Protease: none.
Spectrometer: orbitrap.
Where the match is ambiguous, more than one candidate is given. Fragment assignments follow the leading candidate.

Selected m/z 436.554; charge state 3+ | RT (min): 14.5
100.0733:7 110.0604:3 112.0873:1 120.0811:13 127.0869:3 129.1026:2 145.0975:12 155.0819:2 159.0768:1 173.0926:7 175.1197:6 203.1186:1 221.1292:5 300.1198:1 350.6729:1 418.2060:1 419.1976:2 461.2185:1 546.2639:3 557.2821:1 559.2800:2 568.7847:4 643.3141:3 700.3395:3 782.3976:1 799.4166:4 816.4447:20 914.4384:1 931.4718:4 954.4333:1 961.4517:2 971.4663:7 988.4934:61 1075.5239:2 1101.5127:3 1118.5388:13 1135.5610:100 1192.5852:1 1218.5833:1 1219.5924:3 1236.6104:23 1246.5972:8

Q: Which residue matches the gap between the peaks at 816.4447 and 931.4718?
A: It works out to 115.0271, which fits aspartate (D) (residue mass 115.0269).

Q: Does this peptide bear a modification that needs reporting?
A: Modifications to report: none.

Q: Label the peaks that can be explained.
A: 175.1197 is y1 | 418.2060 is y3 | 816.4447 is y6 | 931.4718 is y7 | 988.4934 is y8 | 1135.5610 is y9 | 1236.6104 is y10 | 173.0926 is b2 | 557.2821 is y4-NH3 | 799.4166 is y6-NH3 | 914.4384 is y7-NH3 | 971.4663 is y8-NH3 | 1118.5388 is y9-NH3 | 559.2800 is y9-H2O++ | 1219.5924 is y10-NH3 | 155.0819 is b2-H2O | 145.0975 is a2 | 112.0873 is imm R-NH3 | 120.0811 is imm F

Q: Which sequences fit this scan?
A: ATFGDNKRNER
ID confidence: 99%
Other candidates: nothing close

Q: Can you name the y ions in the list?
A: y1, y3, y6, y7, y8, y9 and y10.

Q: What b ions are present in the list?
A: b2.